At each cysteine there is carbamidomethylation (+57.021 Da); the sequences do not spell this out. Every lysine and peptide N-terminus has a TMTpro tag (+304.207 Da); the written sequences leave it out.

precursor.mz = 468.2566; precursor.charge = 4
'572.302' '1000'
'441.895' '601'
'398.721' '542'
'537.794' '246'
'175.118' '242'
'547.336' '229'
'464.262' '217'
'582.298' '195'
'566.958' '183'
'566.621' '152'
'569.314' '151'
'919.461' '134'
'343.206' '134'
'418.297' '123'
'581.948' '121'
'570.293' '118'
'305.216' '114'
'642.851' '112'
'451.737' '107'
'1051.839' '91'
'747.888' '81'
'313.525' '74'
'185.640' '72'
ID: LENRQEARPEPAR (prob. 0.99)
Mods: only the fixed ones
Chemical formula: C72[13C]7H133N25[15N]2O25
Monoisotopic mass: 1869.0141 Da
Precursor mass error: -9.0 ppm
Share of listed intensity explained: 49%
From protein: Double-stranded RNA-specific adenosine deaminase (ADAR, P55265)
Observed mass: 1868.997 Da
Stretches of unproven order: N3-E6, A7-E10, P11-A12
Interpreted peaks: 175.118 -> y1; 343.206 -> y3; 398.721 -> y7^2+; 441.895 -> y11^3+; 418.297 -> b1; 547.336 -> b2; 537.794 -> b6^2+; 464.262 -> b5-H2O^2+; 642.851 -> b8-NH3^2+

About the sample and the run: The study covers Homo sapiens and Bos taurus. The sample: strain: Expi293; material: cell line tryptic peptides; treatment: Tris quench. Peptides were produced with trypsin as the protease. MS/MS on Orbitrap Ascend, fragmentation by HCD.